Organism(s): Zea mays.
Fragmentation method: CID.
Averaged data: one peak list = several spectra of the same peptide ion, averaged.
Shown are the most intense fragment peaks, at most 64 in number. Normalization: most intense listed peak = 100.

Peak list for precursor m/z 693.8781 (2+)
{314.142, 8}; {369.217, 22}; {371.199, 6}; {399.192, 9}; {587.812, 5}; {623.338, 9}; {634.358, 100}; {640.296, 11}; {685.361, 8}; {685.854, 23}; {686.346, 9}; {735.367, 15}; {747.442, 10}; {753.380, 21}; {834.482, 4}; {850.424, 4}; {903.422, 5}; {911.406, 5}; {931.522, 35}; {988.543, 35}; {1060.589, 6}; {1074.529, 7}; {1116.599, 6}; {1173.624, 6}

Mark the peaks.
369.217 y3 +PPR, 634.358 y6 +PPA, 747.442 y7 +L, 834.482 y8 +S, 931.522 y9 +P, 988.543 y10 +G, 1116.599 y12 +GA, 1173.624 y13 +G, 399.192 b6, 640.296 b9 +GPS, 753.380 b10 +L, 850.424 b11 +P, 735.367 b10-H2O, 371.199 a6, 685.361 p-NH3(2+)

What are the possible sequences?
AAAGGAGPSLPPAPPR
Confidence: very strong, 99%
Lower-ranked matches: n/a

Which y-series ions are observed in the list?
y3, y6, y7, y8, y9, y10, y12 and y13.

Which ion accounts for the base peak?
The ion at m/z 634.358 is y6, corresponding to the last 6 residues (PPAPPR), charge 1+.

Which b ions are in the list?
b6, b9, b10 and b11.